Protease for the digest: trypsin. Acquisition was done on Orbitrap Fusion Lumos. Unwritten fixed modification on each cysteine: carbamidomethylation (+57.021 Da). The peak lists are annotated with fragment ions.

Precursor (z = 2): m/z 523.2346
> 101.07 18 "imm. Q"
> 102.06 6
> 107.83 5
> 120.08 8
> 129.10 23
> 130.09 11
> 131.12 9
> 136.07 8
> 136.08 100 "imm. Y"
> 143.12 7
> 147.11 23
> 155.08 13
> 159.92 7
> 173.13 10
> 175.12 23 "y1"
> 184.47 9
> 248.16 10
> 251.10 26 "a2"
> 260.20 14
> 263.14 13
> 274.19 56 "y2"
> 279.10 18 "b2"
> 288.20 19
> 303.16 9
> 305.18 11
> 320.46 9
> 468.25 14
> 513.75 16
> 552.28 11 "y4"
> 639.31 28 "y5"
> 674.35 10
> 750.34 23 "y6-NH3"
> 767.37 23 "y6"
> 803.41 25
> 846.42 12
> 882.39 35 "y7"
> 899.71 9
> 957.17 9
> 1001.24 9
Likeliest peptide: YDQSYDVR
How sure: confident
PTMs: none
Chemical formula: C45H64N12O17
Mass error: +3.3 ppm
Bonds covered: 6 of 7
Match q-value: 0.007
Neutral mass: 1044.455 Da
Order taken from the database: Y5-D6